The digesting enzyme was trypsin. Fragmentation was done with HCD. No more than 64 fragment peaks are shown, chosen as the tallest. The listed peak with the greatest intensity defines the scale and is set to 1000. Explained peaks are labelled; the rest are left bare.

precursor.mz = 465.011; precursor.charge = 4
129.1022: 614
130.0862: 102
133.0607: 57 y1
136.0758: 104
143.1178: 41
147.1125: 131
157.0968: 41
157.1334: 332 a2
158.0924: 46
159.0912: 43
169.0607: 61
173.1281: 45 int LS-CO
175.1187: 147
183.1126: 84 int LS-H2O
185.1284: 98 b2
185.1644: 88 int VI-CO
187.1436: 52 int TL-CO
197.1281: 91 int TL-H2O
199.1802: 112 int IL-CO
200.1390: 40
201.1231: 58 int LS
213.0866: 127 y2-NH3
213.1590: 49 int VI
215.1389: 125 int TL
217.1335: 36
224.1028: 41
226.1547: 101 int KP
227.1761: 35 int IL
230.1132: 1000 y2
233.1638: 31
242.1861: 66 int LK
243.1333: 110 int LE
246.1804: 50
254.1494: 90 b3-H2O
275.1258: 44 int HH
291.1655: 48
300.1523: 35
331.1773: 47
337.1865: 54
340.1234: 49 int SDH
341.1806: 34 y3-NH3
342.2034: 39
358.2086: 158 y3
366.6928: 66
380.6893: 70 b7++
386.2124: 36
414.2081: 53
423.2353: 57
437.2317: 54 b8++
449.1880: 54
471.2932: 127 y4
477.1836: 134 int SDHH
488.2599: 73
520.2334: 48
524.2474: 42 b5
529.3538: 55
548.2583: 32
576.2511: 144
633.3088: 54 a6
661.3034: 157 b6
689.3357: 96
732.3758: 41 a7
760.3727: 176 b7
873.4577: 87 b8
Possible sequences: {"ALSDHHVILEGTLLKPN": "high, 95%"}
PTMs: none | Calculated monoisotopic mass: 1856.0156 Da | Cleavages seen: 9 of 16 | Observed mass: 1856.015 Da | Order taken from the database: A1-L2, S3-H5, L9-L13